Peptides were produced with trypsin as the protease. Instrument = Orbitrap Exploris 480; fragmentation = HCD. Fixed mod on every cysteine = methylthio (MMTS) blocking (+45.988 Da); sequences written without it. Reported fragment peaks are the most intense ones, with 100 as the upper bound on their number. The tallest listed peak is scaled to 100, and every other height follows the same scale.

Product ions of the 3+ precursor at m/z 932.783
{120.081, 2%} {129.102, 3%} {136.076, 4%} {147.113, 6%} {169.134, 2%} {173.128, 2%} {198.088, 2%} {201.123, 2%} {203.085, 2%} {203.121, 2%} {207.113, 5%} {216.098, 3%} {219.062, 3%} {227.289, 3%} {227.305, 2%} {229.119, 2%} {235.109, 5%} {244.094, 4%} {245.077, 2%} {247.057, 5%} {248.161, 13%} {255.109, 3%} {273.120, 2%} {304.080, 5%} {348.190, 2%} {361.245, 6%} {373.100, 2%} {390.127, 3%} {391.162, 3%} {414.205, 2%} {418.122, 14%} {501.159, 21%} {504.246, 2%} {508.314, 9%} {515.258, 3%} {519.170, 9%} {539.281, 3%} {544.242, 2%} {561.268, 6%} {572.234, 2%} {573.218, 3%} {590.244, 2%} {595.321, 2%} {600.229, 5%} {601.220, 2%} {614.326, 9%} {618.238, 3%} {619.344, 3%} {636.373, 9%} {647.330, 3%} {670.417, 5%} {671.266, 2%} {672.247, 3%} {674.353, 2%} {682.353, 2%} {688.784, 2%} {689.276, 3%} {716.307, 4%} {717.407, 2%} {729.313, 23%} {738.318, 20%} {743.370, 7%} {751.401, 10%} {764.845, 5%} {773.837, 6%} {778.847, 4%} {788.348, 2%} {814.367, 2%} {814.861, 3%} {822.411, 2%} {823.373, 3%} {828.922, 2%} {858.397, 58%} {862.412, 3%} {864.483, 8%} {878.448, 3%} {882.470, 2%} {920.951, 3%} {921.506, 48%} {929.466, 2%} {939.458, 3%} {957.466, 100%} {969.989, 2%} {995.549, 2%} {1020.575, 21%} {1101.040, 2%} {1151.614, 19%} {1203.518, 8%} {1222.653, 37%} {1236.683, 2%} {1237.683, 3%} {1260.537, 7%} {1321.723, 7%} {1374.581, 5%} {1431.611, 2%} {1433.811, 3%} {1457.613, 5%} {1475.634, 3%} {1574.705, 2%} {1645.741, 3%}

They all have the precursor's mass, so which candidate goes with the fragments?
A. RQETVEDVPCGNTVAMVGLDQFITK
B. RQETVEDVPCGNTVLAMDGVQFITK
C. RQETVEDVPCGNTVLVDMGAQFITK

(A)
Count of matched b and y ions: 26 for A, 20 for B and 20 for C.

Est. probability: 0.99
Ions assigned:
- immonium F, 120.081
- y1-H2O, 129.102
- y1, 147.113
- internal-TV-CO, 173.128
- internal-NT-H2O, 198.088
- internal-TV, 201.123
- internal-AM, 203.085
- internal-NT, 216.098
- internal-PC-CO, 219.062
- internal-VE, 229.119
- internal-DQ, 244.094
- internal-ED, 245.077
- internal-PC, 247.057
- y2, 248.161
- internal-GNT-H2O, 255.109
- internal-GNT, 273.120
- internal-PCG, 304.080
- y3, 361.245
- internal-DQF, 391.162
- internal-PCGN, 418.122
- internal-LDQF, 504.246
- y4, 508.314
- b4, 515.258
- internal-PCGNT, 519.170
- b5, 614.326
- internal-PCGNTV, 618.238
- y5-NH3, 619.344
- y5, 636.373
- b13-H2O 2+, 729.313
- b13 2+, 738.318
- b6, 743.370
- y6, 751.401
- b14-H2O 2+, 778.847
- b15-H2O 2+, 814.367
- b15-NH3 2+, 814.861
- b15 2+, 823.373
- b7, 858.397
- y7, 864.483
- y8, 921.506
- a8, 929.466
- b8-H2O, 939.458
- b8, 957.466
- y18 2+, 969.989
- y9, 1020.575
- y10, 1151.614
- b10, 1203.518
- y11, 1222.653
- b11, 1260.537
- y12, 1321.723
- b12, 1374.581
- b13-H2O, 1457.613
- b13, 1475.634
- b14, 1574.705
- b15, 1645.741